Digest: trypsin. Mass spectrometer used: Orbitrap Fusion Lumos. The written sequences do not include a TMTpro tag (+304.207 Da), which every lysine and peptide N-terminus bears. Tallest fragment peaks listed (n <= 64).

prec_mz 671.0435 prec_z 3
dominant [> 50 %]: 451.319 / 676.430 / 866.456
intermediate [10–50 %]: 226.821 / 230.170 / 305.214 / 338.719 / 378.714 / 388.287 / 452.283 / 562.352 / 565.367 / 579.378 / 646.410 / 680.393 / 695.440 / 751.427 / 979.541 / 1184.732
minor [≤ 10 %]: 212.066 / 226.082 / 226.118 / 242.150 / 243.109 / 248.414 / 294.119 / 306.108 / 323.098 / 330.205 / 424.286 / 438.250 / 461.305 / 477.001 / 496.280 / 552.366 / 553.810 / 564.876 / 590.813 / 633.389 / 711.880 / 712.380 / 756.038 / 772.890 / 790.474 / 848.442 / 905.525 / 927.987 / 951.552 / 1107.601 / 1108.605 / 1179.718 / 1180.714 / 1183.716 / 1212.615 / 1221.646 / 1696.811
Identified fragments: 451.319: y1 +K | 579.378: y2 +Q | 676.430: y3 +P | 338.719: y3^2+ | 790.474: y4 +N | 452.283: b1 +F | 565.367: b2 +L | 680.393: b3 +D | 751.427: b4 +A | 866.456: b5 +D | 979.541: b6 +I | 1107.601: b7 +Q | 1221.646: b8 +N | 562.352: y2-NH3 | 330.205: y3-NH3^2+ | 848.442: b5-H2O | 424.286: a1 | 951.552: a6 | 226.118: internal PQ | 242.150: internal IQ | 243.109: internal QN | 305.214: cleaved tag | 1108.605: b7 isotope
Proposed sequence: FLDADIQNNPQK
How sure: 0.99
Alternatives: -
Mods: only the fixed ones; Mass error: +2.7 ppm; Share of listed intensity explained: 69%; Order not shown by the fragments: none